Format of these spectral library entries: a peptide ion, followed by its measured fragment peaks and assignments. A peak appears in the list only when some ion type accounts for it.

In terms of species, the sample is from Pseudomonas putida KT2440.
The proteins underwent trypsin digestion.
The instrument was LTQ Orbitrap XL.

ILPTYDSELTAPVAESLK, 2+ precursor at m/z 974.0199
'171.113': 69 int VA
'199.107': 388 int PT
'199.180': 245 a2+
'477.200': 744 int PTYD
'693.270': 138 int PTYDSE
'743.429': 999 y7+
'814.464': 656 y8+
'860.935': 998 y16++
'915.511': 857 y9+
'1028.597': 618 y10+
'1157.642': 68 y11+
'1244.675': 326 y12+
'1359.697': 437 y13+
'1522.761': 192 y14+
'1720.866': 143 y16+
Match confidence: 99%